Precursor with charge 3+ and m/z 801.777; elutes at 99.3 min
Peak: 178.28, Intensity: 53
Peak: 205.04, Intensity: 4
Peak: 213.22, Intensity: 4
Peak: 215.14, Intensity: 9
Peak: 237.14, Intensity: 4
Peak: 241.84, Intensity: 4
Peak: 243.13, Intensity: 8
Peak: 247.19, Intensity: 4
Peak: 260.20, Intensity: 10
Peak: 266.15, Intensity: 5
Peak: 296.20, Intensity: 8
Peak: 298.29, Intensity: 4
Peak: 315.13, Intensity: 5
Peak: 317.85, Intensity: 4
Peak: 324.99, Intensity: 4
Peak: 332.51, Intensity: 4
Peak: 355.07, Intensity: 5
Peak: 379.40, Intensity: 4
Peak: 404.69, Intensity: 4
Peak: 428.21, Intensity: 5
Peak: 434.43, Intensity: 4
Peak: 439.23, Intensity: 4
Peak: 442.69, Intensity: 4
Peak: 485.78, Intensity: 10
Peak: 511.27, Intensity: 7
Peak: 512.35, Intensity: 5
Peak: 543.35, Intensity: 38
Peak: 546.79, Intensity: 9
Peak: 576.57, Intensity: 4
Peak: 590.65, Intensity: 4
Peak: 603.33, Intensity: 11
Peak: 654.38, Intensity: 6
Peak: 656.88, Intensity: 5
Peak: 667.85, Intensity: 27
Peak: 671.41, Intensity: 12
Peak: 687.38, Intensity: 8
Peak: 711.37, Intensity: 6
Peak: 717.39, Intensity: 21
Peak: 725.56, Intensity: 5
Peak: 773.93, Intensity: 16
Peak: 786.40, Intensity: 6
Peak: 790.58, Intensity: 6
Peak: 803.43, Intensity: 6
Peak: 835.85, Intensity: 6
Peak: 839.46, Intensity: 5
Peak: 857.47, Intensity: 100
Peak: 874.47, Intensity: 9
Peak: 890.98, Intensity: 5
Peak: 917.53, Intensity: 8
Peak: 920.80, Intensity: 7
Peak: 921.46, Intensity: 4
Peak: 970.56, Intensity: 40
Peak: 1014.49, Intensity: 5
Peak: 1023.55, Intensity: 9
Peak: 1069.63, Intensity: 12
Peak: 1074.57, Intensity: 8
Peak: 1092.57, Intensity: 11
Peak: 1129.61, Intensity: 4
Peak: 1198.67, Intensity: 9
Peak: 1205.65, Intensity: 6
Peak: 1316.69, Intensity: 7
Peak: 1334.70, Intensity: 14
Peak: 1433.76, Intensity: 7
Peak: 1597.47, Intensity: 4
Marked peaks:
y2 +IK 260.20
y5 +PSV 543.35
y6 +Q 671.41
y8 +GE 857.47
y9 +I 970.56
y9²⁺ 485.78
y10 +V 1069.63
y11 +E 1198.67
b2 +LT 215.14
b7 803.43
b8 +A 874.47
b10 +FA 1092.57
b11 +L 1205.65
b12 +E 1334.70
b13 +V 1433.76
y6-NH3 654.38
y8-H2O 839.46
b3-H2O 296.20
b7-NH3 786.40
b10-H2O 1074.57
b12-H2O 1316.69
int(LE) 243.13
int(GEQ) 315.13
int(IGEQ) 428.21
Best hit: LTVFENVAFALEVIGEQPSVIK, firm, 99%
Molecular formula: C112H179N25O33 | Explained intensity: 53% | Bonds covered: 11 of 21 | Protein match: Cell division ATP-binding protein FtsE (ftsE, O34814) | Organism: Bacillus subtilis | Neutral mass: 2402.309 Da

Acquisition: Sample source (organism): Bacillus subtilis subsp. subtilis str. 168. Sample conditions: strain: 168; material: cells, soluble proteome; treatment: in-cell crosslinking with DSSO; extract: crosslinked peptides enriched by cation exchange and size exclusion chromatography. Digest: trypsin. Spectrometer: Orbitrap Fusion Lumos.